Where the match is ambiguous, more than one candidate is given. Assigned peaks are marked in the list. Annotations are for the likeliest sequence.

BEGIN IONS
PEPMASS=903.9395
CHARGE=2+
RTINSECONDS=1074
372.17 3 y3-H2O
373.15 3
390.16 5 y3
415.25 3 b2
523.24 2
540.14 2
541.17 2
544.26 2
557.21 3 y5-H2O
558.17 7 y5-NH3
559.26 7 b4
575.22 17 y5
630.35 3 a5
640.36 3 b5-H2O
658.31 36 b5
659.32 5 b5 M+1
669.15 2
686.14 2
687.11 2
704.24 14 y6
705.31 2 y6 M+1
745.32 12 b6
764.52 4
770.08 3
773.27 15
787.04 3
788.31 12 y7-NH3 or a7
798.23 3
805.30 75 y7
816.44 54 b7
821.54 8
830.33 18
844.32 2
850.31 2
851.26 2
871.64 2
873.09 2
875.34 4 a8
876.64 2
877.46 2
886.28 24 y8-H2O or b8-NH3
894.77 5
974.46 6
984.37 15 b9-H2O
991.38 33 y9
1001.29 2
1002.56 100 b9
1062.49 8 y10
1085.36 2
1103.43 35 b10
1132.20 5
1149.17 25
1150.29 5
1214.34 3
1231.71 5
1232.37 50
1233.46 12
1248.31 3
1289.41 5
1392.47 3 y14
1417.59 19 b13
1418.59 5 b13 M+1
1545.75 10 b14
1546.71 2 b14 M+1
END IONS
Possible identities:
  [+229.1629]-GQGSVSASVTEGQQNE 99%
Modifications: a TMT 6/10/11-plex tag on the N-terminus
Elemental formula: C69[13C]4H120N21[15N]O31
Precursor mass error: +2.8 ppm
Intensity explained: 71%
Cleavages seen: 10 of 15
Organism: Homo sapiens
Precursor neutral mass: 1805.864 Da
Peptide ends: one end was not made by the enzyme

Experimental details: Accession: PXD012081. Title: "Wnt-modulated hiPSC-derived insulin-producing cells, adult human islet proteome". Organism(s): Homo sapiens. Sample details: run type: fraction series; material: hiPSC-derived pancreatic endocrine cells and adult pancreatic islets (mixed in TMT pool); extract: basic pH reversed-phase peptide fraction. Digested with trypsin. Recorded with CID fragmentation (instrument: Orbitrap Fusion). Fragments were measured at unit resolution, so match them within 0.5 m/z.